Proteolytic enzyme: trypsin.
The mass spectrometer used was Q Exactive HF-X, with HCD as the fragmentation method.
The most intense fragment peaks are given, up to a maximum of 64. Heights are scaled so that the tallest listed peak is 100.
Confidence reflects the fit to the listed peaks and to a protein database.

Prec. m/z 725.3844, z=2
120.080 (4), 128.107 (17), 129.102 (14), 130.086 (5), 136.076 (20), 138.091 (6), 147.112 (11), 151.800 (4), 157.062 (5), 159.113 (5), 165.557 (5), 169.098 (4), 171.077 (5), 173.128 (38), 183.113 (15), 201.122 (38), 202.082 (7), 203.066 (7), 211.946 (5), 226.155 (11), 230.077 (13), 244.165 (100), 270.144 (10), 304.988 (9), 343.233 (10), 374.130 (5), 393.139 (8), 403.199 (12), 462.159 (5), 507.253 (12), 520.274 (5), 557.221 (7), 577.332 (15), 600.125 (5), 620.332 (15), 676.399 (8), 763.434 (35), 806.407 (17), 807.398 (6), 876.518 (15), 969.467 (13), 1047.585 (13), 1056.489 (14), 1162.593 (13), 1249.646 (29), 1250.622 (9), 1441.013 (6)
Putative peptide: VTSDGNLSVSFVPK - high
PTMs: none | Precursor error: +2.2 ppm | Share of listed intensity explained: 62% | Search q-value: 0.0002 | Observed mass: 1448.754 Da
Marked peaks: immonium F (120.080), y1-H2O (129.102), y1-NH3 (130.086), y1 (147.112), a2 (173.128), b2-H2O (183.113), b2 (201.122), internal-SD (203.066), y2-H2O (226.155), y2 (244.165), b3-H2O (270.144), y3 (343.233), internal-SDGN (374.130), b6-NH3 (557.221), y5 (577.332), y6 (676.399), y7 (763.434), y8 (876.518), y10 (1047.585), y12 (1249.646)